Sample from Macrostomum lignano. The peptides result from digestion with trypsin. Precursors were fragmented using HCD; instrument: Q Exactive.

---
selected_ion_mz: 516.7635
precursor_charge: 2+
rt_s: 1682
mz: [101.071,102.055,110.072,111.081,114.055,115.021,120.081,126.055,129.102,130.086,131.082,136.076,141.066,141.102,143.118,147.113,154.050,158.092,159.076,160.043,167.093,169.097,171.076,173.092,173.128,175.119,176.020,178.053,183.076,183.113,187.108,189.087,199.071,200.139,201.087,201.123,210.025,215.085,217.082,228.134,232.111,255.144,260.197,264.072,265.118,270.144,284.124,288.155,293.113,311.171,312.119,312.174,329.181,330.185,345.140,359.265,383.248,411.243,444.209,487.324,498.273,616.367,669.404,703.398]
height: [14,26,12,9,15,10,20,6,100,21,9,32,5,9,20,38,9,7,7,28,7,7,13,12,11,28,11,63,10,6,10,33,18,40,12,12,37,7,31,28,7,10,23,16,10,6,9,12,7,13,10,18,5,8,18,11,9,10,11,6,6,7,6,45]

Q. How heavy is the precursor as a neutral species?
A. With 1.00728 as the proton mass, (m/z − 1.00728) × 2 = 1031.512 Da.

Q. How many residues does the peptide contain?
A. Its length is 9 residues.

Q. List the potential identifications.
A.
  (ac)-ASESEQVLK (firm)

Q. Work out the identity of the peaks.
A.
147.113	y1
260.197	y2
359.265	y3
487.324	y4
616.367	y5
703.398	y6
114.055	b1
201.087	b2
129.102	y1-H2O
130.086	y1-NH3
183.076	b2-H2O
312.119	b3-H2O
173.092	a2
101.071	imm(Q)
102.055	imm(E)